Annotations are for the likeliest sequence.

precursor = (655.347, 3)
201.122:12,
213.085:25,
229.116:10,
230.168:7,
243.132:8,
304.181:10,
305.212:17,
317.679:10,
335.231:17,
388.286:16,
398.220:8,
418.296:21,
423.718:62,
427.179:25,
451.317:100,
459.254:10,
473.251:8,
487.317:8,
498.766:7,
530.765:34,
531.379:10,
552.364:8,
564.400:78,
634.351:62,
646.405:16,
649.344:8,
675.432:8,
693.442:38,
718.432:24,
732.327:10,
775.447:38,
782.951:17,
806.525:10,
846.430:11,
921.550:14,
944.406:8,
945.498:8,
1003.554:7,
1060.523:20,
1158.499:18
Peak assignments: 451.32 y1 +K[TMTpro], 564.40 y2 +L, 693.44 y3 +E, 806.53 y4 +L, 921.55 y5 +D, 418.30 b1 +[TMTpro]-I, 732.33 b3 +S[Phospho]M[Oxidation], 944.41 b5 +PD, 1158.50 b7 +VD, 675.43 y3-H2O, 487.32 b2-H3PO4, 634.35 b3-H3PO4, 846.43 b5-H3PO4, 945.50 b6-H3PO4, 1060.52 b7-H3PO4, 649.34 p-H2O 3+, 201.12 DL-CO internal, 213.09 PD internal, 229.12 DL internal, 243.13 LE internal, 427.18 PDVD internal, 305.21 cleaved tag
Proposed sequence: [TMTpro]-IS[Phospho]M[Oxidation]PDVDLELK[TMTpro] (0.99)
Modifications: a TMTpro tag on the N-terminus, phosphorylation on S2, oxidation on M3 and a TMTpro tag on K11; Molecular formula: C71[13C]14H145N14[15N]4O29PS; Explained intensity: 63%; Cleavages seen: 8 of 10; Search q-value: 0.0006

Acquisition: TMT-labelled peptides enriched for phosphopeptides (pS/pT/pY), fractionated, analysed by LC-MS with a 180 min gradient. Sample details: fraction: 6. The digesting enzyme was trypsin. The data were collected using HCD fragmentation.